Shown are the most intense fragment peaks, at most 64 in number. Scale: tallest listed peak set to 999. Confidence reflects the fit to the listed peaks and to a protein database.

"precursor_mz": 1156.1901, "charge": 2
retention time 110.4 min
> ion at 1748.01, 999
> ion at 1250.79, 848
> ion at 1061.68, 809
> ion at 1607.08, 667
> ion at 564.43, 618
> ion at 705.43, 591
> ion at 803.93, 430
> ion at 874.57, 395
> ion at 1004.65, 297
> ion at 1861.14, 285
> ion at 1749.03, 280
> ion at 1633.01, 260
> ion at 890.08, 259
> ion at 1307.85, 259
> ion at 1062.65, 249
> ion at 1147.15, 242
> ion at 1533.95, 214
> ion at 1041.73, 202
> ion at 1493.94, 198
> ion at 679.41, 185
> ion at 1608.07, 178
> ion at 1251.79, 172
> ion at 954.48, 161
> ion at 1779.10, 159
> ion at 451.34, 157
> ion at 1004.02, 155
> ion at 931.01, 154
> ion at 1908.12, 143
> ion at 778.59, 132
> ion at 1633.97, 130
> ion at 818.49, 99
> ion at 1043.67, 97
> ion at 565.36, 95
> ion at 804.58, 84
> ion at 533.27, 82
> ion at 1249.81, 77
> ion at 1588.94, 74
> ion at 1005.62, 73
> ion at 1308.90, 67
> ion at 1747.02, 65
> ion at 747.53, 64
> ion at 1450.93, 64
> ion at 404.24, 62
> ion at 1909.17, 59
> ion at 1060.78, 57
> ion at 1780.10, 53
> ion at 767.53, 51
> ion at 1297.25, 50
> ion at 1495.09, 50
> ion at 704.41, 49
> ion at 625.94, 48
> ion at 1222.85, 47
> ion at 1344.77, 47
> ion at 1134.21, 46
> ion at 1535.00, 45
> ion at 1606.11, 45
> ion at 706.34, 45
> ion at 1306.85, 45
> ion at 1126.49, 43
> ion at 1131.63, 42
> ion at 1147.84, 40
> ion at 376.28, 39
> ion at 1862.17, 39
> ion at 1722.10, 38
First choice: (+304.21)-VEGDLK(+304.21)GPEVDIK(+304.21), probability 0.50; alternatively (+304.21)-VEGDLK(+304.21)GPEVDLK(+304.21), probability 0.50
Labelled peaks for the first candidate: {"a1": 376.28, "b1": 404.24, "y1": 451.34, "b2": 533.27, "y2": 564.43, "y2+i": 565.36, "b6^2": 625.94, "y3": 679.41, "b4": 705.43, "b4+i": 706.34, "y8^2": 747.53, "b9^2": 767.53, "y4": 778.59, "y9^2": 803.93, "b5": 818.49, "b11^2": 874.57, "y11^2": 890.08, "b12^2": 931.01, "y12^2": 954.48, "y6": 1004.65, "y6+i": 1005.62, "y7-18": 1043.67, "y7": 1061.68, "y7+i": 1062.65, "p-18^2": 1147.15, "a6": 1222.85, "b6": 1250.79, "b6+i": 1251.79, "b7": 1307.85, "b7+i": 1308.90, "y8": 1493.94, "y8+i": 1495.09, "b9": 1533.95, "b9+i": 1535.00, "y9-18": 1588.94, "y9": 1607.08, "y9+i": 1608.07, "b10": 1633.01, "b10+i": 1633.97, "y10": 1722.10, "b11": 1748.01, "b11+i": 1749.03, "y11": 1779.10, "y11+i": 1780.10, "b12": 1861.14, "b12+i": 1862.17, "y12": 1908.12, "y12+i": 1909.17}

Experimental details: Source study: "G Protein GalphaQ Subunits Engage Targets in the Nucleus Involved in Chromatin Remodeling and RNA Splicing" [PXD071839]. Origin (species): Homo sapiens. Sample details: strain: HEK293A; material: cells; extract: streptavidin pulldown of biotinylated proteins; multiplexed conditions: Galphaq(Q209L)-TurboID, Galphaq(wild type)-TurboID, TurboID-CaaX control. The proteins had been digested by trypsin. How were the spectra acquired? On Orbitrap Fusion, using CID. Fragment m/z values are accurate only to about 0.5.